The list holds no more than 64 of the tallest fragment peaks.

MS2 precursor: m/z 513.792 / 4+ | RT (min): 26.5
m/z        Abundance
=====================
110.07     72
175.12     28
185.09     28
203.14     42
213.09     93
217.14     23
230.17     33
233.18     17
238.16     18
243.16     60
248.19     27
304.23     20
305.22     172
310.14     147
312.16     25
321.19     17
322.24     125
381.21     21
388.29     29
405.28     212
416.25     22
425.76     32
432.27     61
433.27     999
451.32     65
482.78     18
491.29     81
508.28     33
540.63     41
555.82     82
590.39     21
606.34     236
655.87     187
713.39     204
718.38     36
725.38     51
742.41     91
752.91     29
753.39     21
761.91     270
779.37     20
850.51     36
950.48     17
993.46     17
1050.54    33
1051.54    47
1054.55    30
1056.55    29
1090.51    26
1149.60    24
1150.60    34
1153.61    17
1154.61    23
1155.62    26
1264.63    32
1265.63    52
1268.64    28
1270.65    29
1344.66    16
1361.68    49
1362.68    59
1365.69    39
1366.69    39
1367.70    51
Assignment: (+304.21)-QPPDVTENPYRK(+304.21)
Probability: 0.99
Bond coverage: 9 of 11; Protein: CWF19-like protein 1 (CWF19L1, Q69YN2); Protein positions: 257-268; Protein's organism: Homo sapiens; Stretches of unproven order: N8-Y10
Interpreted peaks: 451.32: y(1)+, 203.14: y(2)+++, 491.29: y(5)++, 555.82: y(6)++, 606.34: y(7)++, 655.87: y(8)++, 713.39: y(9)++, 761.91: y(10)++, 508.28: y(10)+++, 540.63: y(11)+++, 433.27: b(1)+, 742.41: b(4)+, 590.39: y(2)-NH3+, 850.51: y(4)-NH3+, 425.76: y(4)-NH3++, 482.78: y(5)-NH3++, 752.91: y(10)-H2O++, 753.39: y(10)-NH3++, 725.38: b(4)-NH3+, 1054.55: b(7)-NH3+, 1265.63: b(9)-NH3+, 405.28: a(1)+, 185.09: internal-PD-CO, 213.09: internal-PD, 310.14: internal-PPD, 312.16: internal-PDV, 305.22: intact tag

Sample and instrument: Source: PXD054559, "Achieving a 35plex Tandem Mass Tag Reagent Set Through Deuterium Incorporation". Sample source (organism): Homo sapiens. The sample: material: cells. Proteolytic enzyme: trypsin. Which fragmentation method? HCD.